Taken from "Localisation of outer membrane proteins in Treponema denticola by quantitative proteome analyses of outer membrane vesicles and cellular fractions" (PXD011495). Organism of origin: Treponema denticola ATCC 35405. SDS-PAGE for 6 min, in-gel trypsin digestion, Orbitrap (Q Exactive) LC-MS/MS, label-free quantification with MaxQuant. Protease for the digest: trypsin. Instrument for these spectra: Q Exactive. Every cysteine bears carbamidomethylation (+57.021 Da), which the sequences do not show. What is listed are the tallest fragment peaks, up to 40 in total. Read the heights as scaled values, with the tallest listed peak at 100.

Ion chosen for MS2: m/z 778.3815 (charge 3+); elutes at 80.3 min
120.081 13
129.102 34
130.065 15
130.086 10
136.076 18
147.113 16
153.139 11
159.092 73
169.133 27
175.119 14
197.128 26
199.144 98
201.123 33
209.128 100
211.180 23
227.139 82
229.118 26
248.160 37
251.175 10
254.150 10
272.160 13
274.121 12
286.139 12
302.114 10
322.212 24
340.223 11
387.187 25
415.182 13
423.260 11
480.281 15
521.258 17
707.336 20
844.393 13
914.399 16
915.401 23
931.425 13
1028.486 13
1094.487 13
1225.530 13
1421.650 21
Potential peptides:
* (+26)-ISLTGLDWPVMYSHWTGDTK: 90%
Modifications: an acetaldehyde adduct on the N-terminus | Theoretical neutral mass: 2332.1198 Da | Precursor mass error: +1.2 ppm | Species: Treponema denticola | Measured neutral mass: 2332.123 Da | Order not fixed by the main ion series: I1-S2, T4-W8, P9-V10, T16-D18
Marked peaks:
120.081 13 ?
129.102 34 y1-H2O
130.065 15 ?
130.086 10 y1-NH3
136.076 18 imm(Y)
147.113 16 y1
153.139 11 ?
159.092 73 imm(W)
169.133 27 PV-CO internal
175.119 14 ?
197.128 26 PV internal
199.144 98 a2
201.123 33 SL internal
209.128 100 b2-H2O
211.180 23 ?
227.139 82 b2
229.118 26 LD internal
248.160 37 y2
251.175 10 ?
254.150 10 LTG-H2O internal
272.160 13 LTG internal
274.121 12 DW-CO internal
286.139 12 GLD internal
302.114 10 DW internal
322.212 24 b3-H2O
340.223 11 b3
387.187 25 TGLD internal
415.182 13 ?
423.260 11 b4-H2O
480.281 15 b5-H2O
521.258 17 y5
707.336 20 y6
844.393 13 y7
914.399 16 y8-NH3
915.401 23 ?
931.425 13 y8
1028.486 13 ?
1094.487 13 y9
1225.530 13 y10
1421.650 21 y12